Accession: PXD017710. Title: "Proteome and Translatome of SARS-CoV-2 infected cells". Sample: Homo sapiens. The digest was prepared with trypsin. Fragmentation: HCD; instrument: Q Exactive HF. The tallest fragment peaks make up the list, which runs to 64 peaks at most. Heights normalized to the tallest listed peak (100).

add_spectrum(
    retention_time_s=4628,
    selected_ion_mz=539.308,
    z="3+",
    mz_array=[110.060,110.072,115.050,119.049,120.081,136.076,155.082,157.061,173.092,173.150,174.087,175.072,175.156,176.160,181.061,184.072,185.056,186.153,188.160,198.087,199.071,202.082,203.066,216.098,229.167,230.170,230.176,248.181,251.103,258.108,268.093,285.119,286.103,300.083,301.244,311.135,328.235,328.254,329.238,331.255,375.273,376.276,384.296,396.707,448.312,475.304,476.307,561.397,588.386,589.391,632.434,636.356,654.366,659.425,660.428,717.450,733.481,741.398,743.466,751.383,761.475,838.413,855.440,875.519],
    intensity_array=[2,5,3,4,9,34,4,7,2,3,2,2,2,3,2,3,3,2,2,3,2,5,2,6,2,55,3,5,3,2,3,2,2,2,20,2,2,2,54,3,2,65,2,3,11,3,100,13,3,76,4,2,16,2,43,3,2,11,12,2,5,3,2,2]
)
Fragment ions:
376.276  y1
654.366  y3
741.398  y4
855.440  y5
329.238  b1
476.307  b2
589.391  b3
660.428  b4
761.475  b5
875.519  b6
636.356  y3-H2O
838.413  y5-NH3
743.466  b5-H2O
301.244  a1
448.312  a2
561.397  a3
632.434  a4
733.481  a5
155.082  int(AT-H2O)
173.092  int(AT)
174.087  int(NS-CO)
175.072  int(SD-CO)
184.072  int(NS-H2O)
185.056  int(SD-H2O)
198.087  int(TN-H2O)
202.082  int(NS)
203.066  int(SD)
216.098  int(TN)
120.081  immonium F
136.076  immonium Y
230.170  whole tag
Proposed sequence: [+229.1629]-VFLATNSDYK[+229.1629]
Certainty: very strong
Mods: a TMT 6/10/11-plex tag on the N-terminus and a TMT 6/10/11-plex tag on K10
Molecular formula: C69[13C]8H120N14[15N]2O21
Calculated mass: 1614.9023 Da
Share of listed intensity explained: 86%
Protein: Cytosolic purine 5'-nucleotidase (NT5C2, P49902)
Location: 245-254
Organism: Homo sapiens
Observed mass: 1614.902 Da